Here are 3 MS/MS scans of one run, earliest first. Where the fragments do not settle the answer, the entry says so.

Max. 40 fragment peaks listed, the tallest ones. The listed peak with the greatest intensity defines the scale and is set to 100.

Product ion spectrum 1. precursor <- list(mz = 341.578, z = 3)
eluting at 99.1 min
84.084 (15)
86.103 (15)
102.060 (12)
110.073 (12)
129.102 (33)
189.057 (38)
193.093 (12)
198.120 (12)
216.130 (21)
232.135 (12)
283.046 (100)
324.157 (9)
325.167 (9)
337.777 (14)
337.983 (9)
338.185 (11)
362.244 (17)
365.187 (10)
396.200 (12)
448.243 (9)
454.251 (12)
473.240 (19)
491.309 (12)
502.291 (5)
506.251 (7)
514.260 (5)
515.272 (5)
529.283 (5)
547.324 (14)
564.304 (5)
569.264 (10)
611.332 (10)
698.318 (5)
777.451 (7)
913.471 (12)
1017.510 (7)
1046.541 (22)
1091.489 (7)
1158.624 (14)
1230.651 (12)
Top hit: no peptide assigned

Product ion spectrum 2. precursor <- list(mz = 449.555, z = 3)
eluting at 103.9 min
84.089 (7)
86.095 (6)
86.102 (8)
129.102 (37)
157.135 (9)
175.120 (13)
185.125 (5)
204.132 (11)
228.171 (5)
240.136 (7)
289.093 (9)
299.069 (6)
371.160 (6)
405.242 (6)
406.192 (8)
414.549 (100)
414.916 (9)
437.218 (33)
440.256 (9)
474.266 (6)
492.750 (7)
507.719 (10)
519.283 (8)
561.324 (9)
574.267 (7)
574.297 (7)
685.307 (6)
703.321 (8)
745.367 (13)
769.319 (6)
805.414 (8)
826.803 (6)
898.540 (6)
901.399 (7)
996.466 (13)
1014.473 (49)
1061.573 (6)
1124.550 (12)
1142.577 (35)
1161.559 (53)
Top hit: none found

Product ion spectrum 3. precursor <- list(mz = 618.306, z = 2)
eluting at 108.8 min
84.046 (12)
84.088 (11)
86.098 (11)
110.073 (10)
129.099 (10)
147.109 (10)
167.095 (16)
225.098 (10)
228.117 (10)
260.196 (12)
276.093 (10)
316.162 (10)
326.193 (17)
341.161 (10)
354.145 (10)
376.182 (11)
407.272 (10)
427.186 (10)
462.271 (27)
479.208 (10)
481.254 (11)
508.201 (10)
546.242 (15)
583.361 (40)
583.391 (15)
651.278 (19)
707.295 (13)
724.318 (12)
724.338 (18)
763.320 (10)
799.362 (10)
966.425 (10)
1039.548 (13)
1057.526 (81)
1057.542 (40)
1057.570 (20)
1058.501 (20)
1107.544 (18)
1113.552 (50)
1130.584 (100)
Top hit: not identified

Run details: The sample: organism: Helicobacter pylori. The proteins underwent trypsin digestion.